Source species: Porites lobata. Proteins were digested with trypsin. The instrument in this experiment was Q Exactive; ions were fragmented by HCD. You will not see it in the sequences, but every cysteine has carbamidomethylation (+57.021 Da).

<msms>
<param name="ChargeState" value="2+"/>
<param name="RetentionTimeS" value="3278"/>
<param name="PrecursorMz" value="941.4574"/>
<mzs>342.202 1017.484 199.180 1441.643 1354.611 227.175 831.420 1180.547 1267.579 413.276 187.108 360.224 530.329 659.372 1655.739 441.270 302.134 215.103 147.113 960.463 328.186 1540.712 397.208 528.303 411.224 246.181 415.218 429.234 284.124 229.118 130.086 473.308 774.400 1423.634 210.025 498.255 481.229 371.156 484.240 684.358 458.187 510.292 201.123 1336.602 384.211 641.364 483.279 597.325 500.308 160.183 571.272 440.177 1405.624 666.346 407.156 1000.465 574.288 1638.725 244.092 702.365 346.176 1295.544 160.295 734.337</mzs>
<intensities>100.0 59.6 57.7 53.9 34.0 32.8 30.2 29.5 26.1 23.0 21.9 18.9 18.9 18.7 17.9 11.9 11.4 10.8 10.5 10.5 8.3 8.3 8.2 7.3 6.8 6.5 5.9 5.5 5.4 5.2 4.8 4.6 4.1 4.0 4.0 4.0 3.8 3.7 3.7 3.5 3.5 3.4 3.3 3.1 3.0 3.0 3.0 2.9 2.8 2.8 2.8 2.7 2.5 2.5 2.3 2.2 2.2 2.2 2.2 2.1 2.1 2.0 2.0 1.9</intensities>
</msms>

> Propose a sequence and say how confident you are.
LIDVSSSYGEGDEGLNVK
Reliability: 0.99
Alternatives: none

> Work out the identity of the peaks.
- 147.11: y1 +K
- 246.18: y2 +V
- 360.22: y3 +N
- 473.31: y4 +L
- 530.33: y5 +G
- 659.37: y6 +E
- 774.40: y7 +D
- 831.42: y8 +G
- 960.46: y9 +E
- 1017.48: y10 +G
- 1180.55: y11 +Y
- 1267.58: y12 +S
- 1354.61: y13 +S
- 1441.64: y14 +S
- 1540.71: y15 +V
- 1655.74: y16 +D
- 227.18: b2 +LI
- 342.20: b3 +D
- 441.27: b4 +V
- 528.30: b5 +S
- 702.37: b7 +SS
- 130.09: y1-NH3
- 641.36: y6-H2O
- 1000.47: y10-NH3
- 1336.60: y13-H2O
- 1423.63: y14-H2O
- 1638.73: y16-NH3
- 510.29: b5-H2O
- 597.33: b6-H2O
- 684.36: b7-H2O
- 199.18: a2
- 413.28: a4
- 500.31: a5
- 187.11: internal VS
- 201.12: internal ID-CO
- 215.10: internal DV
- 229.12: internal ID
- 244.09: internal GEG
- 284.12: internal DVS-H2O
- 302.13: internal DVS
- 328.19: internal IDV
- 407.16: internal YGEG
- 415.22: internal IDVS

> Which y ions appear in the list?
y1, y2, y3, y4, y5, y6, y7, y8, y9, y10, y11, y12, y13, y14, y15 and y16.